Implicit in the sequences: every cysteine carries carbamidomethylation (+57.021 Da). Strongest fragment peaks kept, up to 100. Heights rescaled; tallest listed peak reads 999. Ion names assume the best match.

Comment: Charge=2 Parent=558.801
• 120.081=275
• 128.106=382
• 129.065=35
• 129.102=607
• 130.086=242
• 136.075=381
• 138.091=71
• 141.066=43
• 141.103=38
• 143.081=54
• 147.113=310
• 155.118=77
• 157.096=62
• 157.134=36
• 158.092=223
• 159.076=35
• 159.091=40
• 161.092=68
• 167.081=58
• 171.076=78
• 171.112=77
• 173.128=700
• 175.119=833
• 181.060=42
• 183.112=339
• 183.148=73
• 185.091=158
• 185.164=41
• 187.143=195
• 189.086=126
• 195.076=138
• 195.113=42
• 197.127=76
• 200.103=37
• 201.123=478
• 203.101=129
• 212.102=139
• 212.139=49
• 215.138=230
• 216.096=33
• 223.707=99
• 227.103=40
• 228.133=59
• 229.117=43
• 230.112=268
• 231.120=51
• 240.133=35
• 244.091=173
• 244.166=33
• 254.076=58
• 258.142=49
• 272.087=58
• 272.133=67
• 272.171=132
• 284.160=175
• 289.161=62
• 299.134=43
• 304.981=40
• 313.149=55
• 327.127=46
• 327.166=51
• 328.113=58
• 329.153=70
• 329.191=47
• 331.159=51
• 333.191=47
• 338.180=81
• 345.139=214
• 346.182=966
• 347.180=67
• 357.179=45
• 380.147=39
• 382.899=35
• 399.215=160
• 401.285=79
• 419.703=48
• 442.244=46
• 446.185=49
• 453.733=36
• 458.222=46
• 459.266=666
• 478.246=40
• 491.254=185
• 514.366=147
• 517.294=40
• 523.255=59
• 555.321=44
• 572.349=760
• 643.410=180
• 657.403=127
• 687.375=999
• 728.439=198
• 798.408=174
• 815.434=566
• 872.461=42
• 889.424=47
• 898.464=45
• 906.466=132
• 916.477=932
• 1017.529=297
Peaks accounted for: 175.119 y1; 289.161 y2; 346.182 y3; 459.266 y4; 572.349 y5; 687.375 y6; 815.434 y7; 916.477 y8; 1017.529 y9; 201.123 b2; 158.092 y1-NH3; 272.133 y2-NH3; 329.153 y3-NH3; 442.244 y4-NH3; 555.321 y5-NH3; 798.408 y7-NH3; 399.215 y7-H2O^2; 898.464 y8-H2O; 183.112 b2-H2O; 284.160 b3-H2O; 173.128 a2; 171.112 internal IG; 185.091 internal TT-H2O; 203.101 internal TT; 212.102 internal TQ-H2O; 216.096 internal QD-CO; 229.117 internal DL; 230.112 internal TQ; 244.091 internal QD; 313.149 internal TTQ-H2O; 327.127 internal TQD-H2O; 331.159 internal TTQ; 345.139 internal TQD; 446.185 internal TTQD; 458.222 internal TQDL
Candidates: {"VTTQDLIGNR": "99%"}
Molecular formula: C46H81N15O17; Theoretical neutral mass: 1115.5935 Da; Share of listed intensity explained: 61%; Bond coverage: 9 of 9; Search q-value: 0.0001; Order not shown by the fragments: none

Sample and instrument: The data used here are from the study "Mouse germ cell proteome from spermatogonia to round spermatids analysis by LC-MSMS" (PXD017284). The sample material stems from Mus musculus. Conditions of this sample: material: male germ cells; fraction: fraction 2. The protease here was trypsin. Mass spectrometer: Q Exactive HF. Fragmentation method: HCD.